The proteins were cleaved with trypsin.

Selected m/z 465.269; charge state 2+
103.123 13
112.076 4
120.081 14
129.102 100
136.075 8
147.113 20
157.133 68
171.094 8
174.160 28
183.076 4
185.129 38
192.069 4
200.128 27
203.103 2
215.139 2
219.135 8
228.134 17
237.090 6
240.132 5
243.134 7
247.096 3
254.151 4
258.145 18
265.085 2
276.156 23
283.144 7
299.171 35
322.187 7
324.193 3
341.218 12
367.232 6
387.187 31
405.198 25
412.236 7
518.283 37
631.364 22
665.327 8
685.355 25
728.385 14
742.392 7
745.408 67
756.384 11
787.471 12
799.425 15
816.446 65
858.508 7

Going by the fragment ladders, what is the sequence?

The precursor ion (m/z 465.269, charge 2+) has a neutral mass of 928.523 Da.

y-ion series, C-terminus onward, starting at 19.018 (water plus a proton):
y1 147.113: +128.095 = K
y2 276.156: +129.043 = E
y3 405.198: +129.042 = E
y4 518.283: +113.085 = L/I
y5 631.364: +113.081 = L/I
y6 745.408: +114.044 = N
y7 816.446: +71.038 = A
MH+ - last y ion: 113.08 = L/I

b series, reading in from the N-terminus, initial value a proton (1.007):
b2 185.129: +184.122 = a gap consistent with A + L/I
b3 299.171: +114.042 = N

Matched to LANLIEEK, 928.523 Da calc. The mass differences alone cannot distinguish L from I.

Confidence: firm, 99%
Ions assigned: 129.102 y1-H2O; 147.113 y1; 157.133 a2; 185.129 b2; 215.139 int. IE-CO; 228.134 int. NL; 243.134 int. IE; 258.145 y2-H2O; 276.156 y2; 299.171 b3; 341.218 int. NLI; 387.187 y3-H2O; 405.198 y3; 518.283 y4; 631.364 y5; 728.385 y6-NH3; 745.408 y6; 799.425 y7-NH3; 816.446 y7